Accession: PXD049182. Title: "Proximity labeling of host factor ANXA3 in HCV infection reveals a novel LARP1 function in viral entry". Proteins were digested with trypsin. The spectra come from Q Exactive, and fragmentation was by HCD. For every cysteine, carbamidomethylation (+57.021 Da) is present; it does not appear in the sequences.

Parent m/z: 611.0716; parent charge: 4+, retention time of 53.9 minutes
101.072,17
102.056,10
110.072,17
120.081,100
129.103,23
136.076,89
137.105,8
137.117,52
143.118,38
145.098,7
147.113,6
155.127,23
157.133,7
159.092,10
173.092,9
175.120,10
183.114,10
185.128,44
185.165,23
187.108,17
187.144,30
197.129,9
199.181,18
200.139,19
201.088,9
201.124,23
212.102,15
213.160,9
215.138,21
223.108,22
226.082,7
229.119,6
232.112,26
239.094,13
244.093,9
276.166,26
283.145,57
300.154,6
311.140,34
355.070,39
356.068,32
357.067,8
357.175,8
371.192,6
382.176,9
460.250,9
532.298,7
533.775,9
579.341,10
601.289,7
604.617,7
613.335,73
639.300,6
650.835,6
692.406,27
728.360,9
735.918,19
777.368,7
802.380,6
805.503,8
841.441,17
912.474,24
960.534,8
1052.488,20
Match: QDLPNAM[Oxidation]NAAEITDK[Label:13C(6)15N(2)]LGLHSLR[Label:13C(6)15N(4)]
ID confidence: very likely
Monoisotopic mass: 2440.2499 Da; Precursor error: +3.0 ppm; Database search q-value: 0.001; Measured neutral mass: 2440.257 Da; Residues whose order the peaks leave open: Q1-D2, P4-A6, M7-A9, A10-I12, T13-K15, G17-L21
Fragment matches:
a1 101.072
immonium E 102.056
immonium H 110.072
y1 185.128
b2-H2O 226.082
b2 244.093
b3 357.175
y10^2 579.341
b6 639.300
y6 692.406
y13^2 735.918
y7 805.503